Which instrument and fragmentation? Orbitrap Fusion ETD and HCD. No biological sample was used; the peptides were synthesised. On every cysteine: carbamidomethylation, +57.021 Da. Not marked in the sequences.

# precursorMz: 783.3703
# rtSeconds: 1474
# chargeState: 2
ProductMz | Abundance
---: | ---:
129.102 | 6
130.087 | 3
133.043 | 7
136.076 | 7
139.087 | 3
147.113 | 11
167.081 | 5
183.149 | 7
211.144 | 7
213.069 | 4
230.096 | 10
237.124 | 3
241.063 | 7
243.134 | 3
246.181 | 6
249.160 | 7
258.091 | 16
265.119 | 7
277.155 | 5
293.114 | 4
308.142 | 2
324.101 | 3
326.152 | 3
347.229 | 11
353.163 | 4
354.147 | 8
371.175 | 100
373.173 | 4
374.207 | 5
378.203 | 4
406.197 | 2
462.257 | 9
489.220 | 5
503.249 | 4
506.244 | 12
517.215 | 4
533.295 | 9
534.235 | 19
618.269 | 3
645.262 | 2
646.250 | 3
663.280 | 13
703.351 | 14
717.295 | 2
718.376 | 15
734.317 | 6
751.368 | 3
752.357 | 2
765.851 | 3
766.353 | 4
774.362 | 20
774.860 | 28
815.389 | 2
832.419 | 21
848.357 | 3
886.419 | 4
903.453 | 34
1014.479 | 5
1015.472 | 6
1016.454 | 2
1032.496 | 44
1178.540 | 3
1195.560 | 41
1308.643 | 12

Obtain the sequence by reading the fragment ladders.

With a charge of 2+, the precursor at m/z 783.3703 amounts to 1564.726 Da as a neutral molecule.

y series (read from the C-terminus; start 19.018, water plus a proton):
y1 147.113: +128.095 = K
y2 246.181: +99.068 = V
y3 347.229: +101.048 = T
y4 462.257: +115.028 = D
y5 533.295: +71.038 = A
y7 718.376: +185.081 = a mass that would fit A + N, or G + Q
y8 832.419: +114.043 = N
y9 903.453: +71.034 = A
y10 1032.496: +129.043 = E
y11 1195.560: +163.064 = Y
y12 1308.643: +113.083 = L/I
Step from the final y ion to the whole peptide (MH+): 257.09 = a mass that would fit C(+57.02) + P, or E + Q

Start at 1.007 (a proton) and follow the b series from the N-terminus:
b2 258.091: +257.084 = a mass that would fit C(+57.02) + P, or E + Q
b3 371.175: +113.084 = L/I
b4 534.235: +163.060 = Y
b5 663.280: +129.045 = E
b6 734.317: +71.037 = A
b7 848.357: +114.040 = N

Putting the steps together: [257.084]LYEAN[185.081]ADTVK. This is not a full sequence. Leu and Ile weigh the same, so both are written L.

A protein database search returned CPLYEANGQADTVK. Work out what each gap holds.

C(+57.02)P weighs 257.083, for the gap of 257.084.
GQ weighs 185.080, for the gap of 185.081.
Total: 1564.719 Da calculated, 1564.726 Da from the precursor.

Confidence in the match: 99%
Interpreted peaks: 371.175 is b3, 1032.496 is y10, 1195.560 is y11, 903.453 is y9, 774.860 is precursor-NH3 2+, 832.419 is y8, 774.362 is precursor-H2O 2+, 534.235 is b4, 258.091 is b2, 718.376 is y7, 703.351 is y13 2+, 663.280 is b5, 1308.643 is y12, 506.244 is a4, 147.113 is y1, 347.229 is y3, 230.096 is a2, 533.295 is y5, 462.257 is y4, 265.119 is YE-CO internal, 211.144 is PL internal, 133.043 is a1, 136.076 is imm. Y, 183.149 is PL-CO internal, 249.160 is LY-CO internal, 246.181 is y2, 1015.472 is y10-NH3, 734.317 is b6, 129.102 is y1-H2O, 374.207 is PLY internal, 1014.479 is y10-H2O, 277.155 is LY internal, 503.249 is PLYE internal, 353.163 is b3-H2O, 293.114 is YE internal, 886.419 is y9-NH3, 130.087 is y1-NH3, 1178.540 is y11-NH3, 848.357 is b7, 406.197 is LYE internal, 815.389 is y8-NH3